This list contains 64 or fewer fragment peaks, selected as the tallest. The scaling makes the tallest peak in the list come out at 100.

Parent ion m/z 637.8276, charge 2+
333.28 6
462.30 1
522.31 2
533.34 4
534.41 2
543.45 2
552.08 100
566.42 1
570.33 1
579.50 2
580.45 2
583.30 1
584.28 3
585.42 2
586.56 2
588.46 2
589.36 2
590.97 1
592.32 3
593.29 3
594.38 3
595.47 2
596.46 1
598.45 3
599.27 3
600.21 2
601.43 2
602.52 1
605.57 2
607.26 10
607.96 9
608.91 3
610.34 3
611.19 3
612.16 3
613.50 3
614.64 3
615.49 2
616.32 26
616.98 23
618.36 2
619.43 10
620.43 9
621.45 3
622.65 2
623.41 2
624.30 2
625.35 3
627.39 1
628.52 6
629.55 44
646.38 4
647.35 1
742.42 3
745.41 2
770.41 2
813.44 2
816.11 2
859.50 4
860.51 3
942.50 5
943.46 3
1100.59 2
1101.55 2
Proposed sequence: [+43.0058]-ESRNVLAESAR
Confidence in the match: fairly confident
Theoretical neutral mass: 1273.6375 Da | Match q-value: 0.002
Peaks accounted for:
- y3, 333.28
- y4, 462.30
- y5, 533.34
- y10^2, 552.08
- y6, 646.38
- y6 13C, 647.35
- b6, 742.42
- y7, 745.41
- b7, 813.44
- y8, 859.50
- y8 13C, 860.51
- b8, 942.50
- b8 13C, 943.46
- b10, 1100.59

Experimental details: The material is from Mus musculus. Recorded for this sample: strain: C57BL/6J; material: heart left ventricle mitochondria; genotype: Gatd3a FLAG knock-in (homozygous); extract: anti-FLAG co-immunoprecipitation of GATD3A. Digestion: trypsin. MS/MS on Orbitrap Fusion Lumos, fragmentation by CID. Fragments were measured at unit resolution, so match them within 0.5 m/z.